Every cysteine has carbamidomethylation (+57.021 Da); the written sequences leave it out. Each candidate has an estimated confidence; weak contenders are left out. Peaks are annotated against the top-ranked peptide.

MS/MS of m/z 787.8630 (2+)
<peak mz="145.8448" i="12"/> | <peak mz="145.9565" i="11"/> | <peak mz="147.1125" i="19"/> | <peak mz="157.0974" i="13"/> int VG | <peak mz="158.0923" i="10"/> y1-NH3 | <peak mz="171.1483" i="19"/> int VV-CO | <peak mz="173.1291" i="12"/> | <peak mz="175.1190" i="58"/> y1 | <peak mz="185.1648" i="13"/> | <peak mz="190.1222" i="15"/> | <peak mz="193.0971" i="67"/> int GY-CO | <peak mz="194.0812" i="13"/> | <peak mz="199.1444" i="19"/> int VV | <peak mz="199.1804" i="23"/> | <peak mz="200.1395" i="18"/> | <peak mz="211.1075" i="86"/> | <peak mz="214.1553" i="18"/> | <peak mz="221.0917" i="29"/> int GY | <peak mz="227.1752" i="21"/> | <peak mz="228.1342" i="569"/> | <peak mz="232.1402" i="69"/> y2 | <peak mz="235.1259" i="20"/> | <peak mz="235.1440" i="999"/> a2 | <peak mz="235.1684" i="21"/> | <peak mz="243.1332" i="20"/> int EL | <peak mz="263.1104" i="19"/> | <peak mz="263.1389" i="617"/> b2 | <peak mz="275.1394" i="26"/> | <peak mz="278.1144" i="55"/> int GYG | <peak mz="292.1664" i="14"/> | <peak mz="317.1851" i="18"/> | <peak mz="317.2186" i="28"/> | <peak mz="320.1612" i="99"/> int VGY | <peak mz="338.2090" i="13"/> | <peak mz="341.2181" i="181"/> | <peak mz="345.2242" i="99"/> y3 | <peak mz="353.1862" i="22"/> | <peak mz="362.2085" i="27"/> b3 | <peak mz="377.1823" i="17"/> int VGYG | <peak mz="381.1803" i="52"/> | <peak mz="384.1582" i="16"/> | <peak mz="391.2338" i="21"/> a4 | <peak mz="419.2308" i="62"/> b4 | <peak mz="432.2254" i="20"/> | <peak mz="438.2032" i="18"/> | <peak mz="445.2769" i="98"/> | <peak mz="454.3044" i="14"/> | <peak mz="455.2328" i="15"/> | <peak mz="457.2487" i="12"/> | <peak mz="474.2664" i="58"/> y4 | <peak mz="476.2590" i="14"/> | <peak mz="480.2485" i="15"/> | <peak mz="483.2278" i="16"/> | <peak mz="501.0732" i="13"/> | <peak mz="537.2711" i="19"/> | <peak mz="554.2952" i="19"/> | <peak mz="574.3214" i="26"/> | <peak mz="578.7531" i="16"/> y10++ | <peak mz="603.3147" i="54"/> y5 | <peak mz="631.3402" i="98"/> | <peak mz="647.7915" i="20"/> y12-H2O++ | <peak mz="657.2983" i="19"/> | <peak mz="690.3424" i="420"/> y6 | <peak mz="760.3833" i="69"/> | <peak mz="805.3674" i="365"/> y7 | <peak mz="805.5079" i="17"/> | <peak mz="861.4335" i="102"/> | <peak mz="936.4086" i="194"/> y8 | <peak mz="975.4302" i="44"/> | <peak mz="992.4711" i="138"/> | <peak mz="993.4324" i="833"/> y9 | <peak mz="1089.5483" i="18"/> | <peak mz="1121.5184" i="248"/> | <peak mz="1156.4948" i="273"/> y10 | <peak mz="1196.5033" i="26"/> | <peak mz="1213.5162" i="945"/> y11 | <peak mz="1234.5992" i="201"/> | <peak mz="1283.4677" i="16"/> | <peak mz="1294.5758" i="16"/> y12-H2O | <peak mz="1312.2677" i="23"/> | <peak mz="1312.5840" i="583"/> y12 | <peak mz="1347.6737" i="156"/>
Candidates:
1. YVVGYGMDSEELGR: 85%
2. YVVGYGMDSEEIGR: 10%
The I/L forms fit the peaks equally well.
Molecular formula: C68H103N17O24S | Neutral mass: 1573.711 Da
Probable co-eluting peptide: VQIIEMTEGEGAGIK, charge 2, m/z 787.91; its peaks: y1 147.1125, b2 228.1342, y3 317.2186, b3 341.2181, y5 445.2769, b4 454.3044, y6 574.3214, y7 631.3402, y8 760.3833, y9 861.4335, y10 992.4711, y11 1121.5184, y12 1234.5992

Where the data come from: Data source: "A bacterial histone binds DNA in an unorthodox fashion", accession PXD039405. Sample conditions: organism: Bdellovibrio bacteriovorus; material: cells; extract: whole cell extract; method: Q Exactive, HCD, 120 min gradient. The proteins underwent trypsin digestion. The experiment used HCD for fragmentation.